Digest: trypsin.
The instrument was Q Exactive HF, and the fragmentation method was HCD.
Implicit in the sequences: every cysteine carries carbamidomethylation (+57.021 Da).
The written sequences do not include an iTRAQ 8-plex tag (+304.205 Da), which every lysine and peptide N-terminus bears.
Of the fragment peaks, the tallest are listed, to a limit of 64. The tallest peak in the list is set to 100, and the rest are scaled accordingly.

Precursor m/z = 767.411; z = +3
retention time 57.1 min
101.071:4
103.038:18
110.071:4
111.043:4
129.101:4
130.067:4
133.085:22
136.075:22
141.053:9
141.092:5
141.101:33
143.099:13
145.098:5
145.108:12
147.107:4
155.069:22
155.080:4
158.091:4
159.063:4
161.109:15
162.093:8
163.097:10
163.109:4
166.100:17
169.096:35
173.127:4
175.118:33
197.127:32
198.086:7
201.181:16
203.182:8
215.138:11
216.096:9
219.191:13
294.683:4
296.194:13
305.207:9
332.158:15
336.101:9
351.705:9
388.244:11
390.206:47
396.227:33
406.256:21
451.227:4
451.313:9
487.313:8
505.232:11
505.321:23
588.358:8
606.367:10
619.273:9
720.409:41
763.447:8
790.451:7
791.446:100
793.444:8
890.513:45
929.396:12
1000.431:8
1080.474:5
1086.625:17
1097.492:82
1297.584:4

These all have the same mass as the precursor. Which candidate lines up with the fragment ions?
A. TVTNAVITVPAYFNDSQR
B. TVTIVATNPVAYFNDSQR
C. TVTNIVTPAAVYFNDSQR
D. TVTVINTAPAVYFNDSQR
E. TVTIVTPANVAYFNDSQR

Choose A, TVTNAVITVPAYFNDSQR. Ion types: b and y; matched: 13 for A, 9 for B, 9 for C, 8 for D and 9 for E.

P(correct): 0.99
Interpreted peaks:
m/z 175.118: y1
m/z 390.206: y3
m/z 505.232: y4
m/z 619.273: y5
m/z 929.396: y7
m/z 1000.431: y8
m/z 1097.492: y9
m/z 1297.584: y11
m/z 406.256: b1
m/z 505.321: b2
m/z 606.367: b3
m/z 720.409: b4
m/z 791.446: b5
m/z 890.513: b6
m/z 158.091: y1-NH3
m/z 1080.474: y9-NH3
m/z 487.313: b2-H2O
m/z 588.358: b3-H2O
m/z 1086.625: b8-H2O
m/z 763.447: a5
m/z 141.101: internal-PA-CO
m/z 169.096: internal-PA
m/z 197.127: internal-VP
m/z 198.086: internal-TN-H2O
m/z 215.138: internal-IT
m/z 216.096: internal-TN
m/z 332.158: internal-PAY
m/z 101.071: immonium Q
m/z 136.075: immonium Y
m/z 305.207: whole tag